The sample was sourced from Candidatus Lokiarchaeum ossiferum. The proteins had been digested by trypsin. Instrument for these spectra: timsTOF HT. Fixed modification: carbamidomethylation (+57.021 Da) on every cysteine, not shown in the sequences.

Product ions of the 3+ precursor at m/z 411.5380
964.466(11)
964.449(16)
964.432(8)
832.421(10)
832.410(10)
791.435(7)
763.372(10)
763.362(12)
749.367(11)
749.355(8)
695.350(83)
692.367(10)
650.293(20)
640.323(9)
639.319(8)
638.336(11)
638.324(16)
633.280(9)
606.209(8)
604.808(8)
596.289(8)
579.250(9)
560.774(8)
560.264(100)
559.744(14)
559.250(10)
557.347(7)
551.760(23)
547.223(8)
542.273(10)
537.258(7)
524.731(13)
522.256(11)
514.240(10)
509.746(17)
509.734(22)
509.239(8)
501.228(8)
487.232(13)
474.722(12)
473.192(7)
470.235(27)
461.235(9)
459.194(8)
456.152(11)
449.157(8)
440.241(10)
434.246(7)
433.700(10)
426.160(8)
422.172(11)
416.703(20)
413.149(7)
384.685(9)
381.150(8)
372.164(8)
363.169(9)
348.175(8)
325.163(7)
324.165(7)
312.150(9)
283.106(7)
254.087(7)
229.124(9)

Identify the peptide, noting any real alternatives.
1) LTADHGPAVSGAH, confident, 99%

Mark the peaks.
- y8^2, 348.175
- int(ADHG), 381.150
- y9^2, 416.703
- y5, 470.235
- y11^2, 509.734
- y12^2, 560.264
- y7, 638.324
- y8, 695.350
- b8, 763.372
- y9, 832.410

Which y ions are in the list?
y5, y7, y8, y9, y11 and y12.

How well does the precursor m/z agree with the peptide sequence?
Theoretical m/z 411.5388; mass error -1.9 ppm.